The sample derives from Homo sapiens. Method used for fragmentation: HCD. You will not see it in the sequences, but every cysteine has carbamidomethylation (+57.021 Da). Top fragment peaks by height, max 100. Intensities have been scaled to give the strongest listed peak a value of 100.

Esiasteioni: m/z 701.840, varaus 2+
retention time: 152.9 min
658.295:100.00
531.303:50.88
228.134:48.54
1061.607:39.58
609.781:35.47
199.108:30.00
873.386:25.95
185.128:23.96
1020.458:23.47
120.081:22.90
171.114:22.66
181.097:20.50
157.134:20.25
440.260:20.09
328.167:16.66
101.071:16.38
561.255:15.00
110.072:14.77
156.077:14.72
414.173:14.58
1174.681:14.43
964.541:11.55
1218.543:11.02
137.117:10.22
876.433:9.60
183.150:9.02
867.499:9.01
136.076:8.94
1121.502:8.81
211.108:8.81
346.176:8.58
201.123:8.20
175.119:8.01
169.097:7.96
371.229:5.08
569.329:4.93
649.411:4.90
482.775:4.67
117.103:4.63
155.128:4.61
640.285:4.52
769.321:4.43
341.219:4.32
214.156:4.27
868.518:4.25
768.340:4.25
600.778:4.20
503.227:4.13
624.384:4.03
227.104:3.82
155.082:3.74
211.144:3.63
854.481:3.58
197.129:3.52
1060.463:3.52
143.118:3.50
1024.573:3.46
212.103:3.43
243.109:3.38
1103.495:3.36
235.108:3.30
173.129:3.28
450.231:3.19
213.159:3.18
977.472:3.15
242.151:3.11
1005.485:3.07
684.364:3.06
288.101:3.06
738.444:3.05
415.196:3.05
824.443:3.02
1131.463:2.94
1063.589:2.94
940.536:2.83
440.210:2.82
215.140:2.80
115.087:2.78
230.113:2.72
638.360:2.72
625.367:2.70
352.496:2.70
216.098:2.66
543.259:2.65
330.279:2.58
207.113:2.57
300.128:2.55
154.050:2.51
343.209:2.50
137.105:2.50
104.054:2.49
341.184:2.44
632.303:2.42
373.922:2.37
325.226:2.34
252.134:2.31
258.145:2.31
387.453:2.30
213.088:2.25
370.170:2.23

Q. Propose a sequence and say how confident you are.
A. ALPTFSQPFGGGSH, probability 0.99

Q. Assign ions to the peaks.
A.
  658.295 y7+
  609.781 y12++
  873.386 y9+
  185.128 b2+
  1020.458 y10+
  120.081 Imm-F
  157.134 a2+
  328.167 PTF-H2O internal
  101.071 Imm-Q
  561.255 y11++
  110.072 Imm-H
  156.077 y1+
  414.173 y5+
  1121.502 y11+
  346.176 PTF internal
  640.285 y7-H2O+
  769.321 y8-NH3+
  768.340 y8-H2O+
  600.778 y12-H2O++
  503.227 PFGGGS internal
  243.109 y2+
  1103.495 y11-H2O+
  300.128 y3+

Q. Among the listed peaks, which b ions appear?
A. b2.